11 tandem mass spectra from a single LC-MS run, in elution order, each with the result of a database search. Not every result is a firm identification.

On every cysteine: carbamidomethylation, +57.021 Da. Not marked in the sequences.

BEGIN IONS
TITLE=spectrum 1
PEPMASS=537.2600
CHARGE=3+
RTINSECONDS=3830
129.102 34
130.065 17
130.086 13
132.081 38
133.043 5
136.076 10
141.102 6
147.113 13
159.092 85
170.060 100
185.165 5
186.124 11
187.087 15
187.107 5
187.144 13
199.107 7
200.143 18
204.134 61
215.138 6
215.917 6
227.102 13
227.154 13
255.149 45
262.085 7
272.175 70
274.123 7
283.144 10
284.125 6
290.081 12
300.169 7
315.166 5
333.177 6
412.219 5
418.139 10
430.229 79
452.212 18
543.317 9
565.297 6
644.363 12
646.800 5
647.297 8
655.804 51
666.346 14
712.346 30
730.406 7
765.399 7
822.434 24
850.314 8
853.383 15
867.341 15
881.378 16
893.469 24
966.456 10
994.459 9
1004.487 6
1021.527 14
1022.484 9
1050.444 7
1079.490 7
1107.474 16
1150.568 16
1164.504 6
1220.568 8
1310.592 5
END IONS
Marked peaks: none
Peptide matches: no reliable match

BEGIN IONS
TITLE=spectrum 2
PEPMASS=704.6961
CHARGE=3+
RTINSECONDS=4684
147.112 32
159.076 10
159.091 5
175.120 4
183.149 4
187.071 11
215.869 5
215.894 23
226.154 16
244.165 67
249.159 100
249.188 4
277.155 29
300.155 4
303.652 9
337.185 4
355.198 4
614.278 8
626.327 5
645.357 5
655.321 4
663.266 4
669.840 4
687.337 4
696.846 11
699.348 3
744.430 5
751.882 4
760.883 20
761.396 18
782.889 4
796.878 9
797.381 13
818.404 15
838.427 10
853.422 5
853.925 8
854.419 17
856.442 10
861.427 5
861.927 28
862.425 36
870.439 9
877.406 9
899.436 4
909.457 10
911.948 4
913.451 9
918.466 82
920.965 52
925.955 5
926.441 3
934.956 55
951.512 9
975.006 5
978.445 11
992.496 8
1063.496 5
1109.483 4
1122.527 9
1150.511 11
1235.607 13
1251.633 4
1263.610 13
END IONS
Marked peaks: y1 +K at 147.112, y2 +P at 244.165, y9 at 992.496, y14++ at 760.883, y15++ +D at 818.404, y16++ +S at 861.927, y17++ +L at 918.466, y18++ +I at 975.006, b2 +YI at 277.155, b17++ at 934.956, y2-H2O at 226.154, y14-H2O++ at 751.882, y17-H2O++ at 909.457, b17-H2O++ at 925.955, b17-NH3++ at 926.441, a2 at 249.159, int(AS) at 159.076, int(DA) at 187.071, W immonium at 159.091, y16++ isotope at 862.425
Peptide matches:
* YILSDASWIAVRPSGTEPK with a sodium ion in place of a proton (+21.982 Da) (unlocalised) (0.40)
* something else (0.60)

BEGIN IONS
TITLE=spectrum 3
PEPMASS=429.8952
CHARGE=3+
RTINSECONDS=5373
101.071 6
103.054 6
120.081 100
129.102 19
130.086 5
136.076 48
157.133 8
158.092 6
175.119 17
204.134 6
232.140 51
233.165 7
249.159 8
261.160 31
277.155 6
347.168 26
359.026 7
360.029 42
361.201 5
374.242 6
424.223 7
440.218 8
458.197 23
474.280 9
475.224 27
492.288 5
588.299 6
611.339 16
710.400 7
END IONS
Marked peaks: y1 +R at 175.119, y2 +G at 232.140, y3 +N(deam) at 347.168, y4 +Q at 475.224, b2 +LF at 261.160, b3 +L at 374.242, y1-NH3 at 158.092, y4-NH3 at 458.197, a2 at 233.165, parent-NH3+++ at 424.223, int(LY-CO) at 249.159, int(LY) at 277.155, int(LYY) at 440.218, Q immonium at 101.071, F immonium at 120.081, Y immonium at 136.076
Peptide matches:
* LFLYYLQN(deam)GR (0.99)
Calculated mass: 1286.6659 Da

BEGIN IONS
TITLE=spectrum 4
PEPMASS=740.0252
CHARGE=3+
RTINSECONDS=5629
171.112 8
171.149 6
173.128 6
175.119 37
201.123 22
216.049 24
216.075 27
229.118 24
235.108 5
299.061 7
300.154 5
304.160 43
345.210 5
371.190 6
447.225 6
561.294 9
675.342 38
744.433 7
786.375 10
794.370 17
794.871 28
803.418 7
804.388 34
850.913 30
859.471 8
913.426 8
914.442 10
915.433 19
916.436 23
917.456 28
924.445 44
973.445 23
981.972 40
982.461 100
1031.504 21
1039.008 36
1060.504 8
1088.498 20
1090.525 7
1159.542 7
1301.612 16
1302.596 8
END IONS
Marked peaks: none
Peptide matches: none found

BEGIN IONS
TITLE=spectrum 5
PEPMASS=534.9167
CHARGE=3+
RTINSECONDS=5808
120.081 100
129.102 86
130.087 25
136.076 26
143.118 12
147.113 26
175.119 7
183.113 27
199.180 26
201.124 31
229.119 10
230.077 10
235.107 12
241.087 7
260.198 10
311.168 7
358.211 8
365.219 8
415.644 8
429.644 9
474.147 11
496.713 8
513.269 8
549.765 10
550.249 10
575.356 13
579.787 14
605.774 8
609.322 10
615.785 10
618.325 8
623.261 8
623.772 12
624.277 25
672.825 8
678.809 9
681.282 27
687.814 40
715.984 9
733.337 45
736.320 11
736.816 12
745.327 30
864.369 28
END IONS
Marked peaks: y1 +K at 147.113, y3 +FA at 365.219, y3++ at 183.113, y5 +PL at 575.356, y10++ at 549.765, y12++ +FE at 687.814, y13++ +D at 745.327, b2 +LD at 229.119, y1-H2O at 129.102, y1-NH3 at 130.087, y11-NH3++ at 605.774, y12-H2O++ at 678.809, y13-H2O++ at 736.320, y13-NH3++ at 736.816, a2 at 201.124, int(PLF) at 358.211, F immonium at 120.081
Peptide matches:
* LDFEEGEVAPLFAK and a calcium ion in place of two protons (+37.947 Da), position not fixed by the fragments (0.40)
* something else (0.60)

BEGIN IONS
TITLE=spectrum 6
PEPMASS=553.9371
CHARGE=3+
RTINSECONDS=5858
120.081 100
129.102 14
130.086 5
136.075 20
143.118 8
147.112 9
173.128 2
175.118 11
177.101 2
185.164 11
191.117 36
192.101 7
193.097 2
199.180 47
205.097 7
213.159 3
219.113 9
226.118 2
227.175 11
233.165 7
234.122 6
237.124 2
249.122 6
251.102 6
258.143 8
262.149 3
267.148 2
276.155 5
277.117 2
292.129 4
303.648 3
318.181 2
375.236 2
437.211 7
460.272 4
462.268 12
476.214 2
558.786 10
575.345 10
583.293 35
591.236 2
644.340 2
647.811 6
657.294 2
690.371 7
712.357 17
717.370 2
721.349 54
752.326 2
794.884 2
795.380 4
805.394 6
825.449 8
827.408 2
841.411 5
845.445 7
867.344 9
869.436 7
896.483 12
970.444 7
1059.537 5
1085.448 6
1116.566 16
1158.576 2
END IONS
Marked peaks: y1 +R at 175.118, y2 +S at 262.149, y3 +I at 375.236, y4 +S at 462.268, y5 +L at 575.345, y6 +D at 690.371, y10++ at 583.293, y11++ +E at 647.811, y12++ +F at 721.349, y13++ +F at 794.884, b2 +AF at 219.113, b8 at 970.444, b9 +D at 1085.448, y12-H2O++ at 712.357, a2 at 191.117, int(PQ) at 226.118, int(FE-CO) at 249.122, int(LD(na)) at 251.102, int(FE) at 277.117, int(PQLD(na)) at 476.214, int(PQLD(na)D) at 591.236, F immonium at 120.081, y13++ isotope at 795.380
Peptide matches:
* AFFEPQLDDLSISR with a sodium ion in place of a proton (+21.982 Da); the site is not settled (0.90)

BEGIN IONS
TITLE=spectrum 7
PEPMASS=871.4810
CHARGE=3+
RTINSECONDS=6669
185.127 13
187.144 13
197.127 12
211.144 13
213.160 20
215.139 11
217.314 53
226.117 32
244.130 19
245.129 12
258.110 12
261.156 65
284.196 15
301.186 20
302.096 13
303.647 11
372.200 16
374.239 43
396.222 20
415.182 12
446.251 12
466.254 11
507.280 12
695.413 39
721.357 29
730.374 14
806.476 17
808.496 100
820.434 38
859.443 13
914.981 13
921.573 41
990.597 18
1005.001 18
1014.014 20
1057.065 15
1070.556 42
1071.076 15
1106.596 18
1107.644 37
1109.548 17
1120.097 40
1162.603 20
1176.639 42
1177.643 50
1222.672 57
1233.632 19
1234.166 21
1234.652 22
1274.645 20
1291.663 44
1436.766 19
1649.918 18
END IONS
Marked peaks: y2 +NK at 261.156, y3 +L at 374.239, y11 at 1176.639, y12 +D at 1291.663, b3 +TNR at 372.200, b6 +PLL at 695.413, b7 +I at 808.496, b8 +I at 921.573, b10 +AD at 1107.644, b11 +D at 1222.672, b13 +VD at 1436.766, b17++ at 914.981, b19++ +PT at 1014.014, b20++ +L at 1070.556, b21++ +V at 1120.097, b23++ +LN at 1233.632, y2-NH3 at 244.130, y12-NH3 at 1274.645, b19-H2O++ at 1005.001, int(IA) at 185.127, int(TL-CO) at 187.144, int(TL-H2O) at 197.127, int(PL) at 211.144, int(LV) at 213.160, int(TL) at 215.139, int(ADD) at 302.096, int(IADD) at 415.182, y11 isotope at 1177.643
Peptide matches:
* TNRPLLIIADDVDGEALPTLVLNK plus a sodium ion in place of a proton (+21.982 Da), site not determined (0.90)

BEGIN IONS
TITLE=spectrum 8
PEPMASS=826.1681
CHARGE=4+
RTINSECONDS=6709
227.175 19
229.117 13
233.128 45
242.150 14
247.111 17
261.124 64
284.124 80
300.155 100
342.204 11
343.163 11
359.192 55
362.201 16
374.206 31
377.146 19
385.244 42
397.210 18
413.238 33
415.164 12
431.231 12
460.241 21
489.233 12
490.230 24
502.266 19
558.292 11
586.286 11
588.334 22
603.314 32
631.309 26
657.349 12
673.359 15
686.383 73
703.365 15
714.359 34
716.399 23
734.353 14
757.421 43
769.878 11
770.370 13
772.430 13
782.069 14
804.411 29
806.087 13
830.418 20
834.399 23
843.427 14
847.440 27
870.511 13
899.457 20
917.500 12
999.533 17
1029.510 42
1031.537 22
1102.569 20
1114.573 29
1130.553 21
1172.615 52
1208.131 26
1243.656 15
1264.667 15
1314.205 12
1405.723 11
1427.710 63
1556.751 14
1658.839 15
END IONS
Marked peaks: y3 +PDK at 359.192, y4 +T at 460.241, y5 +K at 588.334, y6 +D at 703.365, y7 +T at 804.411, y8 +L at 917.500, y9 +N at 1031.537, y10 +A at 1102.569, y13 +PNN at 1427.710, y13++ at 714.359, y14 +E at 1556.751, y16++ +LQ at 899.457, y18++ +PY at 1029.510, b2 +IL at 227.175, b5 +FND at 603.314, b6 +I at 716.399, b7 +M at 847.440, b10 +PAD at 1130.553, y14-H2O++ at 769.878, y14-NH3++ at 770.370, y15-NH3++ at 834.399, b5-NH3 at 586.286, b7-NH3 at 830.418, int(PAD) at 284.124, int(ADL) at 300.155, int(NDI) at 343.163, int(LPY) at 374.206, int(FND) at 377.146, int(PADL) at 397.210, int(MPAD) at 415.164, int(DLPY) at 489.233, int(LFND) at 490.230, int(PYLQ) at 502.266, int(PYLQE) at 631.309
Peptide matches:
* ILFNDIMPADLPYLQEPNNANLTDKTPDK picked at isotope +1 (0.99)
Calculated mass: 3299.6384 Da

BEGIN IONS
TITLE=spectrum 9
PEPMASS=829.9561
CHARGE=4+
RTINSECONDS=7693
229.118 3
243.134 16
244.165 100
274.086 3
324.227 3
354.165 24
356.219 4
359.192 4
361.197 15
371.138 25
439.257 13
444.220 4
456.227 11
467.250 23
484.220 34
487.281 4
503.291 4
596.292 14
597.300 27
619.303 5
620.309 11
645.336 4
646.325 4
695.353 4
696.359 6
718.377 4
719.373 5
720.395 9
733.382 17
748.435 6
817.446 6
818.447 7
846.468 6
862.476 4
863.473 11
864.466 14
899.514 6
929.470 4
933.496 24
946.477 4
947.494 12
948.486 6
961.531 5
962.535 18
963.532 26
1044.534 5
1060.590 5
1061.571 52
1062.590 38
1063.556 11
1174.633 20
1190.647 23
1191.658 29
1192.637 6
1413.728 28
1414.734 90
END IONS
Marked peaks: y2 +PK at 244.165, y3 +D at 359.192, y4 +K at 487.281
Peptide matches:
* LFVVFGLPFFLLLLHWFCLFMTSKDPK picked at isotope +1 (0.30)
* something else (0.70)

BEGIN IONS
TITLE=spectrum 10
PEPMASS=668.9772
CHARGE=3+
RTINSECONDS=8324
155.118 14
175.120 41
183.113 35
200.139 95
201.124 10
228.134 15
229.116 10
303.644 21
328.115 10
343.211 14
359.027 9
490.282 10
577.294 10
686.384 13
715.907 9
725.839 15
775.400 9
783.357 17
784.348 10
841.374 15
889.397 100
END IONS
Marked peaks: y1 +R at 175.120, y3 +PA at 343.211, y12++ at 725.839, y13++ +D at 783.357, y15++ +PD at 889.397, b2 +NL at 228.134, a2 at 200.139, int(PDD) at 328.115
Peptide matches:
* NLPDDMIGYFMETLPAR plus a sodium ion in place of a proton (+21.982 Da), site not determined (0.40)
* something else (0.60)

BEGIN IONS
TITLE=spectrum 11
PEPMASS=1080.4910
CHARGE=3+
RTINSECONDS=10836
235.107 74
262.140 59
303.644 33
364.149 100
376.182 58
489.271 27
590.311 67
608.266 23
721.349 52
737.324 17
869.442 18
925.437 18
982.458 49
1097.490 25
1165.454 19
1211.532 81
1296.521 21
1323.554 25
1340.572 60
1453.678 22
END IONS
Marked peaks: y2 +DK at 262.140, y3 +N at 376.182, y4 +L at 489.271, y5 +T at 590.311, y6 +M at 721.349, y8 +GF at 925.437, y9 +G at 982.458, y10 +N(deam) at 1097.490, y11 +N at 1211.532, y12 +E at 1340.572, y13 +L at 1453.678, b2 +SF at 235.107, b3 +E at 364.149, b5 +ML at 608.266, b6 +E at 737.324, b11 at 1296.521, y12-NH3 at 1323.554
Peptide matches:
* SFEMLENDAQMILTYLENN(deam)GGFMTLNDK (0.98)
Calculated mass: 3238.4509 Da

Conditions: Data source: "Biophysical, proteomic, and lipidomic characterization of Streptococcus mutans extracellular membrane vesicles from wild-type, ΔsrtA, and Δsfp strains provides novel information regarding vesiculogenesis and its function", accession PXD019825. organism=Streptococcus mutans serotype C. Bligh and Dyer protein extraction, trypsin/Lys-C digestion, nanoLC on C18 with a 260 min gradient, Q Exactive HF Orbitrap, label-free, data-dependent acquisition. Recorded for this sample: material: cytoplasmic membrane; medium: Terleckyj defined medium; genotype: srtA deletion. Peptides were generated by digestion with trypsin. Acquisition instrument: Q Exactive HF.